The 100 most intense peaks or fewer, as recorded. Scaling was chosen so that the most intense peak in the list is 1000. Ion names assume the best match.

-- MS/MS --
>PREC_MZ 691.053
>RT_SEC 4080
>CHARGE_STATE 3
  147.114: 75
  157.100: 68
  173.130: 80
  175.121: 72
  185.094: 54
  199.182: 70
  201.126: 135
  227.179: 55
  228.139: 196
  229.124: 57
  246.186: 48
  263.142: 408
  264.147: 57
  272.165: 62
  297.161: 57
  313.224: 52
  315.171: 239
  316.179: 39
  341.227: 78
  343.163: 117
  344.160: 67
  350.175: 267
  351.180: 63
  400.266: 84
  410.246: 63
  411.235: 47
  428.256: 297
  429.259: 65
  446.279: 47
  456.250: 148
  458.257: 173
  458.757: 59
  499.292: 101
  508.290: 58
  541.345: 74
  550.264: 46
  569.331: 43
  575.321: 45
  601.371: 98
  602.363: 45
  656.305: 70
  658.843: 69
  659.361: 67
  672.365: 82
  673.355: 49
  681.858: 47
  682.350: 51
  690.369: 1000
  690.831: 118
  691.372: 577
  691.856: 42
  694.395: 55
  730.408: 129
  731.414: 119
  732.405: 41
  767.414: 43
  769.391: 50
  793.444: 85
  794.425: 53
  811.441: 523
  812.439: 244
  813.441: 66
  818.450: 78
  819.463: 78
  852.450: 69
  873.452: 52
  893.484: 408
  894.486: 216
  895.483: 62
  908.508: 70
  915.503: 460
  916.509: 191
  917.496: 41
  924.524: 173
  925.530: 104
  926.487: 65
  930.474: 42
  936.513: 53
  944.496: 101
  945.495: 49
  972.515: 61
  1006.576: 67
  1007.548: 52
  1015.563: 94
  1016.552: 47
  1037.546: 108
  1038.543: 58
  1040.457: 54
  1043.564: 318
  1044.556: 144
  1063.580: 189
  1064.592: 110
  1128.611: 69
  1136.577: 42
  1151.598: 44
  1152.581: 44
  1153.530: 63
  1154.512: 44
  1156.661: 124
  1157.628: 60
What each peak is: 147.114 (y1 +K); 446.279 (y3 +WI); 575.321 (y4 +E); 818.450 (y7 +SGV); 915.503 (y8 +P); 458.257 (y8(2+)); 201.126 (b2 +LS); 944.496 (b10); 1043.564 (b11 +V); 1156.661 (b12 +I); 769.391 (b8-NH3); 926.487 (b10-H2O); 173.130 (a2); 1015.563 (a11); 456.250 (internal PTASV); 458.757 (y8(2+)+i); 916.509 (y8+i); 945.495 (b10+i)
Best match: LSSSGRPTASVIPSGVEWIK
Match confidence: 0.90
Chemical formula: C92H151N25O29; Calculated monoisotopic mass: 2070.1110 Da; Intensity explained: 20%; Bond coverage: 8 of 19; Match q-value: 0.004; Protein match: Sulfide:quinone oxidoreductase, mitochondrial (SQOR, Q9Y6N5); Protein positions: 96-115; Organism: Homo sapiens; Measured neutral mass: 2070.137 Da; Peptide ends: one end was not made by the enzyme

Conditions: Biological source: Homo sapiens. Protein cleavage by trypsin. Acquisition details: instrument Q Exactive, fragmentation HCD.